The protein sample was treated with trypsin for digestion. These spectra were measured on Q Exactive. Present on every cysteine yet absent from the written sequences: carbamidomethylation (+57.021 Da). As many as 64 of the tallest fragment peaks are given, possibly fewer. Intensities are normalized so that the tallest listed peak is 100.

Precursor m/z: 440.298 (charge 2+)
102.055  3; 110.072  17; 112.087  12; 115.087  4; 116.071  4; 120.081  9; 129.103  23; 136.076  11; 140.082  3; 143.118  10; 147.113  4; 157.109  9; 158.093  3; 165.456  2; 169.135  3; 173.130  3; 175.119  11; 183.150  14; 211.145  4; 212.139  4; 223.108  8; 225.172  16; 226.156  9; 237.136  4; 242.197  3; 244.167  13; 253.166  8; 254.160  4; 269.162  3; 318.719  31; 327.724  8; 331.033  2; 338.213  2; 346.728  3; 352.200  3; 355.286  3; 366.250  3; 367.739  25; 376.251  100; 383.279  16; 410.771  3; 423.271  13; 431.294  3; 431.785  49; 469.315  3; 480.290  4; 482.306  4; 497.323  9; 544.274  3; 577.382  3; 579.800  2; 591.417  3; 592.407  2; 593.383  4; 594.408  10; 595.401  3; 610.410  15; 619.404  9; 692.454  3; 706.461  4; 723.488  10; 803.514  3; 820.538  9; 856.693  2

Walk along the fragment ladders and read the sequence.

The precursor has m/z 440.298 and charge 2+, which gives a neutral mass of 878.581 Da.

Here is the y series, read from the C-terminus and starting from water plus a proton (19.018):
y1 147.113: +128.095 = K
y2 244.167: +97.054 = P
y4 497.323: +253.156 = a gap (could be P + R, in either order)
y5 610.410: +113.087 = L/I
y6 723.488: +113.078 = L/I
From the final y ion to the full peptide (MH+): 156.10 = R

That gives RLL[gap 253.156]PK; these steps do not settle the rest. I and L are not distinguished.

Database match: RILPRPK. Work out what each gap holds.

PR weighs 253.154, for the gap of 253.156.
The peptide's calculated mass is 878.581 Da.

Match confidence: 0.99
Annotated peaks:
mz,ion
147.113,y1+ +K
244.167,y2+ +P
497.323,y4+ +PR
610.410,y5+ +L
723.488,y6+ +I
383.279,b3+ +RIL
318.719,b5++ +PR
129.103,y1-H2O+
226.156,y2-H2O+
480.290,y4-NH3+
593.383,y5-NH3+
706.461,y6-NH3+
253.166,b2-NH3+
366.250,b3-NH3+
619.404,b5-NH3+
242.197,a2+
355.286,a3+
431.294,p-H2O++
431.785,p-NH3++
112.087,imm R-NH3